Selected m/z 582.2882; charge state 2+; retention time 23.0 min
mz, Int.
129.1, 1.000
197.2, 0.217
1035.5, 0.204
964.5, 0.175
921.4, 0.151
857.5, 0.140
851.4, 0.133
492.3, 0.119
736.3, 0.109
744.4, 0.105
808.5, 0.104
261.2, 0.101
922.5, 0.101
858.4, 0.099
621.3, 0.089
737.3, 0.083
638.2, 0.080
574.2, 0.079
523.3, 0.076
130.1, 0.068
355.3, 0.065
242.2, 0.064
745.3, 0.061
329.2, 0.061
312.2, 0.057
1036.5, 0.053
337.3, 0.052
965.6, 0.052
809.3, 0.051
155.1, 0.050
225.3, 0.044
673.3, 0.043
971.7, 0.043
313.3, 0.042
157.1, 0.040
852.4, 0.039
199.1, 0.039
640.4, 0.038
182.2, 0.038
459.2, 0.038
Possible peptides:
#1 KAIDDEYPGR (confidence 0.99)
PTMs: none; Chemical formula: C50H78N14O18; Theoretical neutral mass: 1162.5619 Da; Precursor mass error: -0.0 ppm; Explained intensity: 29%; Backbone bonds with an ion: 7 of 9; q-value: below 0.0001; From protein: Trehalose synthase/amylase TreS (treS, A0R6E0); Position in protein: 258-267; Observed mass: 1162.562 Da; Residues the ladder does not order: P8-R10
Assigned peaks: 157.1 y1-H2O | 182.2 b2-H2O | 312.2 y3-NH3 | 313.3 b3 | 329.2 y3 | 492.3 y4 | 621.3 y5 | 736.3 y6 | 851.4 y7 | 852.4 y7 isotope | 964.5 y8 | 965.6 y8 isotope | 1035.5 y9 | 1036.5 y9 isotope

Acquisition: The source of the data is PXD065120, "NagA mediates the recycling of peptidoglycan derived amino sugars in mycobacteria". The sample derives from Mycolicibacterium smegmatis. Sample details: material: whole cells; medium: Middlebrook 7H9; time: mid-exponential phase (OD600 0.8); genotype: wild type. The digestion used trypsin. Acquisition instrument: Orbitrap Fusion. Fragments were measured at unit resolution, so match them within 0.5 m/z.